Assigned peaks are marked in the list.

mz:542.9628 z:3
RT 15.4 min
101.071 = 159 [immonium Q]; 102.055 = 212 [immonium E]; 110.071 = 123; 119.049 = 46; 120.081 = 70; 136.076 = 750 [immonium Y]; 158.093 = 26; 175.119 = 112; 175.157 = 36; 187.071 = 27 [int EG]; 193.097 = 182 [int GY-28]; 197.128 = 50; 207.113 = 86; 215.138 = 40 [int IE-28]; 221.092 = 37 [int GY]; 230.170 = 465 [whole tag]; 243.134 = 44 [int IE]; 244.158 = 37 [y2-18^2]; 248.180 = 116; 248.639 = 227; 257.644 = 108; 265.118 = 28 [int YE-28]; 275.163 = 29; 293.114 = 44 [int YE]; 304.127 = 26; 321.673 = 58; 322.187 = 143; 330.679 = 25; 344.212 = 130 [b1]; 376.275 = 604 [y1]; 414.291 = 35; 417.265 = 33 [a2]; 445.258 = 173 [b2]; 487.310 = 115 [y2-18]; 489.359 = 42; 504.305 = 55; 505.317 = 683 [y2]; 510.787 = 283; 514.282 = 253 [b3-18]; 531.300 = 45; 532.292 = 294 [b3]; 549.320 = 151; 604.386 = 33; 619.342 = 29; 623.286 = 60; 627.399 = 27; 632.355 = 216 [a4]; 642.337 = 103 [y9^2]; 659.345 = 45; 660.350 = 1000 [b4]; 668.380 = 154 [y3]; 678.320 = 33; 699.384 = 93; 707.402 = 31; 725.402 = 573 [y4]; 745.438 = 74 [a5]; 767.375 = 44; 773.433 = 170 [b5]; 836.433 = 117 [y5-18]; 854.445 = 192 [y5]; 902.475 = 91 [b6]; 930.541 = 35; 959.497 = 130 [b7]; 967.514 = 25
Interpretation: [TMT6plex]-NTSQIEGYEK[TMT6plex]
Confidence in the match: firm
Mods: a TMT 6/10/11-plex tag on the N-terminus and a TMT 6/10/11-plex tag on K10
Precursor error: -0.0 ppm
Intensity explained: 75%
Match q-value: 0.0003
Protein match: Serine/threonine-protein kinase MRCK beta (CDC42BPB, A0A8V0YK18)
Residues: 437-446
Taxon: Gallus gallus
Observed mass: 1625.867 Da
Stretches of unproven order: none

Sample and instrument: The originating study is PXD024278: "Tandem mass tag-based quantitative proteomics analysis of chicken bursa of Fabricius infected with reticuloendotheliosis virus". In terms of species, the sample is from Gallus gallus. Conditions of this sample: strain: specific-pathogen-free chicken; material: bursa of Fabricius; fraction: 5. Digestion: trypsin. Setup: Q Exactive Plus, HCD.